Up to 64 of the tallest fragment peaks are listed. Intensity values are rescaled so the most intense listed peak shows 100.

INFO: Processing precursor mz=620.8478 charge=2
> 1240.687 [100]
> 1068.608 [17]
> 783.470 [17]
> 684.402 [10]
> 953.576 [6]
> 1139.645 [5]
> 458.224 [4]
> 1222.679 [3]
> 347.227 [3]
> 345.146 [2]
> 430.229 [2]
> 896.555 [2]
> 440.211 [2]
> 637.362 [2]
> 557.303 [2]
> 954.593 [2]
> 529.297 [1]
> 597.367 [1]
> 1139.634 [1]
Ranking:
  TADGIVSHLK[Lactyl]K (good, 90%)
Theoretical neutral mass: 1239.6823 Da
Mass error: -1.0 ppm
Intensity explained: 94%
Protein: Protein disulfide-isomerase A3 (Pdia3, P27773)
Residues: 120-130
Measured neutral mass: 1239.681 Da
Order not shown by the fragments: H8-L9, K10-K11
Annotation:
1240.69: precursor+
1068.61: y9+
783.47: y6+
684.40: y5+
953.58: y8+
1139.65: y10+
458.22: b5+
347.23: y2+
345.15: b4+
430.23: a5+
896.56: y7+
440.21: b5-H2O+
597.37: y4+

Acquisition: organism=Mus musculus. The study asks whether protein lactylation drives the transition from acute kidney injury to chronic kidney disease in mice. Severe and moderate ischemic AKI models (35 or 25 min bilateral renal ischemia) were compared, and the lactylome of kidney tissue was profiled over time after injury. Kidney tissue ground in liquid nitrogen and lysed in 8 M urea with deacetylase inhibitors (NAM, TSA). Proteins reduced with DTT, alkylated with iodoacetamide and digested with trypsin. Lactyl-lysine peptides enriched, analysed by LC-MS/MS on a timsTOF Pro. Recorded for this sample: material: kidney. Cleavage enzyme: trypsin. The spectra were recorded on timsTOF Pro. These are deconvoluted peaks, so an ion of higher charge, the precursor included, can appear at its 1+ m/z.